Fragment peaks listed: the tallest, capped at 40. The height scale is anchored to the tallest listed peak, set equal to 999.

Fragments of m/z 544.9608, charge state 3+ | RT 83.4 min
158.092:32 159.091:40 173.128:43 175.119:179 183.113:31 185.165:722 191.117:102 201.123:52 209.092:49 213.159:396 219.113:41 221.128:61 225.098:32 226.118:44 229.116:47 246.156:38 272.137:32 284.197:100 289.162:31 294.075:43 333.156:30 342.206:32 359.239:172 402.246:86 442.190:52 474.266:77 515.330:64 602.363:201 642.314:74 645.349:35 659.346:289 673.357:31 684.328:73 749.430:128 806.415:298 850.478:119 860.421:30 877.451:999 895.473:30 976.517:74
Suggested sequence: NKPDTQVTFSLINR
Assignment confidence: very high
Formula: C71H117N21O23
Precursor mass error: -1.6 ppm
Intensity explained: 22%
Cleavages seen: 8 of 13
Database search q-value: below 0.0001
From protein: Nicotinate phosphoribosyltransferase (pncB, Q5LWQ2)
Taxon: Ruegeria pomeroyi
Measured neutral mass: 1631.861 Da
Stretches of unproven order: N1-Q6
Explained peaks:
175.12  y_1
289.16  y_2
402.25  y_3
515.33  y_4
602.36  y_5
749.43  y_6
850.48  y_7
684.33  b_6
158.09  y_1-NH3
272.14  y_2-NH3
226.12  b_2-NH3
219.11  b_4-H2O^2+
442.19  internal PDTQ

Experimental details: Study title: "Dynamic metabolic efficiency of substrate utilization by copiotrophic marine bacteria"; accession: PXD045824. The study covers Alteromonas macleodii and Ruegeria pomeroyi DSS-3. Recorded for this sample: strain: DSS-3; material: cells; medium: acetate. Proteins were proteolysed with trypsin. Instrument | Orbitrap Fusion.